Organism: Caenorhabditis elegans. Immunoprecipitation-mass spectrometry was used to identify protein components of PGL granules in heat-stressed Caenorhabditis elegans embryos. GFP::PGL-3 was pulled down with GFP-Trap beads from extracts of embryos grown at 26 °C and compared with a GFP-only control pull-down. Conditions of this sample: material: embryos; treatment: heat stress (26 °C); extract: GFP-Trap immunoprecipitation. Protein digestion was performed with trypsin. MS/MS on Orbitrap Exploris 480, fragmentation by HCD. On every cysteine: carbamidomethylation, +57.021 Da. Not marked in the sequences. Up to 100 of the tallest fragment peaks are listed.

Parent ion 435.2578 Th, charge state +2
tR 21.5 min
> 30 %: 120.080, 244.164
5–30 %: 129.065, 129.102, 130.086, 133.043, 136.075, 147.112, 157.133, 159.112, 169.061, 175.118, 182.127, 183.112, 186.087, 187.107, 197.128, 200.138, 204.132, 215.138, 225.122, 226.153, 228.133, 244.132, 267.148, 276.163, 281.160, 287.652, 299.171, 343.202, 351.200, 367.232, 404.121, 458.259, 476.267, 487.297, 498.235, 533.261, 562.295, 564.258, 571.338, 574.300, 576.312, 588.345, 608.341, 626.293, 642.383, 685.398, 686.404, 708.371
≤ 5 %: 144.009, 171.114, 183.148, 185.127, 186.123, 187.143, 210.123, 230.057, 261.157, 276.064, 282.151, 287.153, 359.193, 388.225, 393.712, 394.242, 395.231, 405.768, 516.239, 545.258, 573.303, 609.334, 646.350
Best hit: QVAIVDPK (0.99)
Formula: C39H68N10O12 | Theoretical neutral mass: 868.5018 Da | Neutral mass: 868.501 Da | Stretches of unproven order: Q1-V2
Assignments: 129.102 is y(1)-H2O | 130.086 is y(1)-NH3 | 147.112 is y(1) | 200.138 is a(2) | 210.123 is b(2)-H2O | 226.153 is y(2)-H2O | 228.133 is b(2) | 244.164 is y(2) | 281.160 is b(3)-H2O | 299.171 is b(3) | 359.193 is y(3) | 394.242 is b(4)-H2O | 395.231 is b(4)-NH3 | 458.259 is y(4) | 571.338 is y(5) | 608.341 is b(6)-H2O | 642.383 is y(6)